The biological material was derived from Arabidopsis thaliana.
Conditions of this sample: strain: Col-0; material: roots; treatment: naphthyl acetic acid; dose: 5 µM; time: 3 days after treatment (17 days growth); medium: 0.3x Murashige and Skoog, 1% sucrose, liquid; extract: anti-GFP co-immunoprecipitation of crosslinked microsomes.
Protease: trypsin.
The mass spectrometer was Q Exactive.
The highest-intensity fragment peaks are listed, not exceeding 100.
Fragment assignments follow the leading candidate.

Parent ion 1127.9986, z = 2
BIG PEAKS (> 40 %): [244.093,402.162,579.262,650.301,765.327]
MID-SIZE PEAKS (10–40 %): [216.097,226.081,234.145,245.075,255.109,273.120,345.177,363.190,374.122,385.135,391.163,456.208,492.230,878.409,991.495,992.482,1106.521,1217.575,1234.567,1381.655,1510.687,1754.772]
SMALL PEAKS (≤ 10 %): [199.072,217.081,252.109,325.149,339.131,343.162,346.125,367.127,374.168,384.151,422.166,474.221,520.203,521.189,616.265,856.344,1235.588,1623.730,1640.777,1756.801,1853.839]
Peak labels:
234.145  y2
363.190  y3
492.230  y4
579.262  y5
650.301  y6
765.327  y7
878.409  y8
991.495  y9
1106.521  y10
1234.567  y11
1381.655  y12
1510.687  y13
1754.772  y15
1853.839  y16
273.120  b3
402.162  b4
616.265  b6
345.177  y3-H2O
474.221  y4-H2O
255.109  b3-H2O
384.151  b4-H2O
385.135  b4-NH3
856.344  b8-H2O
374.168  a4
199.072  int(SE-H2O)
216.097  int(TN)
217.081  int(SE)
226.081  int(NE-H2O)
244.093  int(NE)
245.075  int(DE)
325.149  int(NEV-H2O)
343.162  int(NEV)
346.125  int(SEE)
374.122  int(DEE)
391.163  int(FQD)
520.203  int(EFQD)
521.189  int(DEEF)
ID: GTNEVDEEFQDLIDASEESK
Est. probability: 99%
Mods: none | Calculated mass: 2253.9761 Da | Mass error: +2.9 ppm | Bond coverage: 16 of 19 | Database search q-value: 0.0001 | Protein: Sugar transport protein 4 (STP4, Q39228) | Position in protein: 246-265 | Protein's organism: Arabidopsis thaliana | Observed mass: 2253.983 Da